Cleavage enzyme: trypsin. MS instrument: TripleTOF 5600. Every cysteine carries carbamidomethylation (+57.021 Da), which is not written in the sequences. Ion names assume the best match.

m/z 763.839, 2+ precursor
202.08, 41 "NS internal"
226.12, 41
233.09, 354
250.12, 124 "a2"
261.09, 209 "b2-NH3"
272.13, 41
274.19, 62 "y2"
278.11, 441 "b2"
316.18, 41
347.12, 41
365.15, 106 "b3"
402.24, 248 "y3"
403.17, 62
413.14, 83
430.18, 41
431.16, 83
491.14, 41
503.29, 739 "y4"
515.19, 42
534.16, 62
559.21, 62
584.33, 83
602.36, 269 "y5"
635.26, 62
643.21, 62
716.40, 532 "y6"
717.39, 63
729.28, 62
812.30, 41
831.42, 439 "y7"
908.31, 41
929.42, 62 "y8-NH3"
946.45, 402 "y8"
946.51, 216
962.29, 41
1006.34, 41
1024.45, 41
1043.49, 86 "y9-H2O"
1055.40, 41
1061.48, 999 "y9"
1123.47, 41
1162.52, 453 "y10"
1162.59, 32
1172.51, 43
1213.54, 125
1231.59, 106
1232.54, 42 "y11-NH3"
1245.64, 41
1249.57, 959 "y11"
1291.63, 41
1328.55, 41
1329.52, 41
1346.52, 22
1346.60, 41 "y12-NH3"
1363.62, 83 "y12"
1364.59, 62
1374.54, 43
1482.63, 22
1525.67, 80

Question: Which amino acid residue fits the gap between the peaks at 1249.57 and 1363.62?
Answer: That is a gap of 114.05, so it matches asparagine (N) (residue mass 114.04).

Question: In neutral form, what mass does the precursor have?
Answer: The m/z less the proton mass (1.00728), all multiplied by 2, is 1525.663 Da.

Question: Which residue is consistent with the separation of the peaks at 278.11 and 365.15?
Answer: Here the gap is 87.04, a match for serine (S) with its residue mass of 87.03.

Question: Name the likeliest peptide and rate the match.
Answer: YNSTDDDNVTQVR - 0.99

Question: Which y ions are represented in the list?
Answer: y2, y3, y4, y5, y6, y7, y8, y9, y10, y11 and y12.

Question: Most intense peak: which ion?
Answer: At m/z 1061.48: y9, corresponding to the last 9 residues (DDDNVTQVR), charge 1+.